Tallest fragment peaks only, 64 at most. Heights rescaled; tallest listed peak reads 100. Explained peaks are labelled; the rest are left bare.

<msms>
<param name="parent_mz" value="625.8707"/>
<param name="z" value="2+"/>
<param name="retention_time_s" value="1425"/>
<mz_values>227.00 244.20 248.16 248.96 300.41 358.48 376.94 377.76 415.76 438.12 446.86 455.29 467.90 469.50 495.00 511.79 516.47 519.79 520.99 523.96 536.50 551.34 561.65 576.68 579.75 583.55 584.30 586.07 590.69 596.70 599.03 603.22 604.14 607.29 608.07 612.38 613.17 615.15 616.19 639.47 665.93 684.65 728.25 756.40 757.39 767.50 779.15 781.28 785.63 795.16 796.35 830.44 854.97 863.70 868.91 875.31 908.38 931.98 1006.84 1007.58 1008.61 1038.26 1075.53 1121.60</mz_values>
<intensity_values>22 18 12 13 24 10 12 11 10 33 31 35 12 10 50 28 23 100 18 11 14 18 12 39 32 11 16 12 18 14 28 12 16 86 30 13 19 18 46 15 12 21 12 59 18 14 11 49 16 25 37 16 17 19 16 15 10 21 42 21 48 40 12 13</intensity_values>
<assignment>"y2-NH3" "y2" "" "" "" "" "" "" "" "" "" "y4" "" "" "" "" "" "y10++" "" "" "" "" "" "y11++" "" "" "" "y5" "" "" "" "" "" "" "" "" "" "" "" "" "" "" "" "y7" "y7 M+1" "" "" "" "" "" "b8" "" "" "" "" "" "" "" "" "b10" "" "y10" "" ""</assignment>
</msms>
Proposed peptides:
#1 VLGPKGLMPNPK [99%]
Precursor mass error: +4.1 ppm
Matched intensity: 26%
From protein: Large ribosomal subunit protein uL1 (rplA, A0A2T5IJB3)
Location: 130-141
Residues the ladder does not order: G3-K5, G6-L7, P9-N10, P11-K12

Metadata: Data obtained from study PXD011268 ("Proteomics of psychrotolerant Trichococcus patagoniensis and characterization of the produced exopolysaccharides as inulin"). Sample species: Trichococcus patagoniensis. Recorded for this sample: strain: DSM 18806T; material: cells; treatment: growth at 0 °C; extract: French press lysate, in-gel tryptic digest; fraction: gel slice d. The protease here was trypsin. Fragmentation was carried out by CID, with LTQ Orbitrap as the instrument. Expect fragment mass errors of up to 0.5 m/z.